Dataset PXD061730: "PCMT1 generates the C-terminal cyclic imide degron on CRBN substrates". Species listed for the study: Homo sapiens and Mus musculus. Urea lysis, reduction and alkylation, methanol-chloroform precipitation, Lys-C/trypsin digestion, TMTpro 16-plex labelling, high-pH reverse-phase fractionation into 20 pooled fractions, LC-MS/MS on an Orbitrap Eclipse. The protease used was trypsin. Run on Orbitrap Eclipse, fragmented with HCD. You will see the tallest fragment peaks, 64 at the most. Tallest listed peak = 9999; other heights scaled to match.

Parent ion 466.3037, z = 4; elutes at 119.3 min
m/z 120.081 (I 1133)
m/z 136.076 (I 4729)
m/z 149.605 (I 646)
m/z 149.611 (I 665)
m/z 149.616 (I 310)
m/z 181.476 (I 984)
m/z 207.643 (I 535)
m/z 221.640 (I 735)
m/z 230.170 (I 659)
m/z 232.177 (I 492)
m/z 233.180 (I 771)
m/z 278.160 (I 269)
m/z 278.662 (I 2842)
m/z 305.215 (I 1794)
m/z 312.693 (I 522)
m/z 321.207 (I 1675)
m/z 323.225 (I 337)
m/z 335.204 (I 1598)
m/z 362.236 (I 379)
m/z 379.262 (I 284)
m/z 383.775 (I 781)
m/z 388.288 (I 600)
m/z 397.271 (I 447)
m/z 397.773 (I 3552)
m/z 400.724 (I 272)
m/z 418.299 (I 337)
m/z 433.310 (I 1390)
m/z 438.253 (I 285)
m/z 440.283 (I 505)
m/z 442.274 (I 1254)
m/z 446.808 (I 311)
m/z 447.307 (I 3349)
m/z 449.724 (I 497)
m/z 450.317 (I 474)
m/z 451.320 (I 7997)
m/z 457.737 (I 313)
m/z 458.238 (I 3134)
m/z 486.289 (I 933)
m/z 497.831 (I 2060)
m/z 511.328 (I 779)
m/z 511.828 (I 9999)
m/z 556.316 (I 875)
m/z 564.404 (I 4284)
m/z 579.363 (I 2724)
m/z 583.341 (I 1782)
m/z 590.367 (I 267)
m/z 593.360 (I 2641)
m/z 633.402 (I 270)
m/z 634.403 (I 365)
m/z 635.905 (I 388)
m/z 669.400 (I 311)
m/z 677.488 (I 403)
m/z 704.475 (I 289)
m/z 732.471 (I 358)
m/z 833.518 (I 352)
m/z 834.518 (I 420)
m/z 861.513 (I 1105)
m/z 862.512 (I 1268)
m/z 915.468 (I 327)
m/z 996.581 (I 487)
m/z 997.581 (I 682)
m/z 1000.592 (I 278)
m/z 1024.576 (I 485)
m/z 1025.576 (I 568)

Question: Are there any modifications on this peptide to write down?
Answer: Yes (a TMTpro tag on the N-terminus, a TMTpro tag on K2 and a TMTpro tag on K8).

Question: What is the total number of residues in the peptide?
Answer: 8 residues long.

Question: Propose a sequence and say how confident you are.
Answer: [+304.2071]-GK[+304.2071]VEYLLK[+304.2071]
Confidence: 0.99
Next best: none

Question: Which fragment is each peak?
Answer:
mz,ion
451.320,y1+
564.404,y2+
677.488,y3+
362.236,b1+
397.773,b2++
447.307,b3++
511.828,b4++
593.360,b5++
433.310,y1-H2O+
136.076,immonium Y
305.215,whole tag

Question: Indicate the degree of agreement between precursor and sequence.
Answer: theoretical_mz=466.3037; error=-0.1 ppm.